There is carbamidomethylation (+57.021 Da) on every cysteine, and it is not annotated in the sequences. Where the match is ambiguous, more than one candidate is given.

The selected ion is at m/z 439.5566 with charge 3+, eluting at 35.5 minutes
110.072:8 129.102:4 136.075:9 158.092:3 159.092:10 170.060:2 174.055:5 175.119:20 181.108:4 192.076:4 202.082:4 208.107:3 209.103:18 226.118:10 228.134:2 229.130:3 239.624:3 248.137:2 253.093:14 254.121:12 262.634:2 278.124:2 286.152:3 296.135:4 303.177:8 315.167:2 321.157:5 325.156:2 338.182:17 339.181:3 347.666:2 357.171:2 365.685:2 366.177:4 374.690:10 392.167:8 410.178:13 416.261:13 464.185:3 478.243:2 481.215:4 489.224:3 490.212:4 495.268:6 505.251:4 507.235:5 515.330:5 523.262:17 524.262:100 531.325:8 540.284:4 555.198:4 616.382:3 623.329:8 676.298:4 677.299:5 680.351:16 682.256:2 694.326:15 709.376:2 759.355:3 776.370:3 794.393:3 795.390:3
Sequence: AHSNLNGVWYR
Match confidence: 0.99
PTMs: none
Monoisotopic mass: 1315.6422 Da
Matched intensity: 68%
Bond coverage: 9 of 10
Measured neutral mass: 1315.648 Da
Stretches of unproven order: A1-H2
Interpreted peaks: 524.26 (y3), 175.12 (y1), 209.10 (b2), 523.26 (b5), 338.18 (y2), 680.35 (y5), 694.33 (b7), 410.18 (b4), 254.12 (y3-NH3^2), 159.09 (imm. W), 136.08 (imm. Y), 623.33 (y4), 110.07 (imm. H), 392.17 (b4-H2O), 495.27 (a5), 507.24 (y3-NH3), 677.30 (b7-NH3), 321.16 (y2-NH3), 296.14 (b3), 181.11 (a2), 505.25 (b5-H2O), 202.08 (internal SN), 158.09 (y1-NH3), 794.39 (y6), 776.37 (b8-NH3), 278.12 (b3-H2O), 315.17 (internal SNL), 262.63 (y3^2), 228.13 (internal NL), 347.67 (b7^2)

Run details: Sample from Homo sapiens. Ions fragmented via HCD.